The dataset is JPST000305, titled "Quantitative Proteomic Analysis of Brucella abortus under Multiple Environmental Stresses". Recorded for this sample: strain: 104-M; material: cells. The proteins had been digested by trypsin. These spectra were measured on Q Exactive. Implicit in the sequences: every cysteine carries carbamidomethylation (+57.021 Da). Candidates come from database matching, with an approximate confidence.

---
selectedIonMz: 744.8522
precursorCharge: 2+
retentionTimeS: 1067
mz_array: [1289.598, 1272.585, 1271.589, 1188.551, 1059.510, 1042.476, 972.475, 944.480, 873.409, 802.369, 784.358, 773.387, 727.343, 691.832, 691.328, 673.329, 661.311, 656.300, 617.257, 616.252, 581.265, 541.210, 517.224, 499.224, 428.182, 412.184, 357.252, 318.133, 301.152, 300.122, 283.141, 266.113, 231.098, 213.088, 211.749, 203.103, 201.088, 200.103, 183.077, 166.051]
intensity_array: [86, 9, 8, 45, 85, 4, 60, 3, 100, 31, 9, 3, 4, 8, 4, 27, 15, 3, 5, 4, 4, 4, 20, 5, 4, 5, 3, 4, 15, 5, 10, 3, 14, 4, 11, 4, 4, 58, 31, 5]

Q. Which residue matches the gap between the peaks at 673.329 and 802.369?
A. gap=129.040; residue=glutamate (E); residue mass=129.043

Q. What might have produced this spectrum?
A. AQTESVAERPSNEA - secure, 99%

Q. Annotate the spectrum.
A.
* 183.077 = b2-NH3
* 200.103 = b2
* 201.088 = y2-H2O
* 203.103 = internal-TE-CO
* 213.088 = internal-TE-H2O
* 231.098 = internal-TE
* 283.141 = b3-H2O
* 301.152 = b3
* 412.184 = b4-H2O
* 428.182 = internal-PSNE
* 517.224 = b5
* 656.300 = y6-NH3
* 673.329 = y6
* 691.328 = b13-H2O 2+
* 784.358 = y7-H2O
* 802.369 = y7
* 873.409 = y8
* 944.480 = a9
* 972.475 = b9
* 1042.476 = y10-NH3
* 1059.510 = y10
* 1188.551 = y11
* 1271.589 = y12-H2O
* 1272.585 = y12-NH3
* 1289.598 = y12

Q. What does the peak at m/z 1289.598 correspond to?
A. Ion y12 is the peak at m/z 1289.598: the last 12 residues (TESVAERPSNEA), charge 1+.

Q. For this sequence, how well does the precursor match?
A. Error +3.1 ppm vs. calculated m/z 744.8499.

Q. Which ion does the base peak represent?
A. The signal at m/z 873.409 is annotated y8: the last 8 residues (AERPSNEA), charge 1+.